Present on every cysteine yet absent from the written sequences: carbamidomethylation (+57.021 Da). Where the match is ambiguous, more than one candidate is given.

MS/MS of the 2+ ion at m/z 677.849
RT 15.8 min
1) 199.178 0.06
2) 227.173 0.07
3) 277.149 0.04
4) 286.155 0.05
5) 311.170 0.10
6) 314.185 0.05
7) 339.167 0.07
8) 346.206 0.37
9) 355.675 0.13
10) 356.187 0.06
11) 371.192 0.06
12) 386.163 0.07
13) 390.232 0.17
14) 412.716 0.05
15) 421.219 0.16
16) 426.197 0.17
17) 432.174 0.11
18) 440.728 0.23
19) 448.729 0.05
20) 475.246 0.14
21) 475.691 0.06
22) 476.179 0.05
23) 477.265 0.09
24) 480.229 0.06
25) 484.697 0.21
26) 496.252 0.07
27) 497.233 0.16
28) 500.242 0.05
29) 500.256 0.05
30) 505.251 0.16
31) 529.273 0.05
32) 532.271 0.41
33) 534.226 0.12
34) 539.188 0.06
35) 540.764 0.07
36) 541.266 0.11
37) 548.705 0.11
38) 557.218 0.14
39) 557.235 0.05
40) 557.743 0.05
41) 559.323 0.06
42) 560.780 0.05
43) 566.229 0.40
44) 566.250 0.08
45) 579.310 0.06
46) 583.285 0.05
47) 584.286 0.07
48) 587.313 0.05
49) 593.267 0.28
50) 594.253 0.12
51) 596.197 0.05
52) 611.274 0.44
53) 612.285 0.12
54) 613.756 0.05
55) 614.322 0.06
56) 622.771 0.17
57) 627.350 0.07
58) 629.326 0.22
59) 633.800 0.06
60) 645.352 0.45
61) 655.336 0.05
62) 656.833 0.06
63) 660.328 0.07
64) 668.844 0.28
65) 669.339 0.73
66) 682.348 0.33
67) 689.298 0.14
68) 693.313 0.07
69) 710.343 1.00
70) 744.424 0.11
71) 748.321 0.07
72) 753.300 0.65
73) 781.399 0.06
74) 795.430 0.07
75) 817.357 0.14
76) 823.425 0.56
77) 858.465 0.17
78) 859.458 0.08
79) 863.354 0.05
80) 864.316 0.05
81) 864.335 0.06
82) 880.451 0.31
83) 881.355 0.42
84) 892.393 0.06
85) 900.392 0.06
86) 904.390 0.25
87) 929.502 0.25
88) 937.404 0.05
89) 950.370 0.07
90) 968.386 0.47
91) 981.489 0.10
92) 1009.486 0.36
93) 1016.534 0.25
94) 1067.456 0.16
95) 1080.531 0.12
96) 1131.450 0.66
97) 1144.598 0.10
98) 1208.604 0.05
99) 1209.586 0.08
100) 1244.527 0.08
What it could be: none found

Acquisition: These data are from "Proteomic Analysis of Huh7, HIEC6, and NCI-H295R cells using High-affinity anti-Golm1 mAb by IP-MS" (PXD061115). Species sampled: Homo sapiens. Digestion enzyme: trypsin. Analysis was carried out on Bruker Daltonics timsTOF series.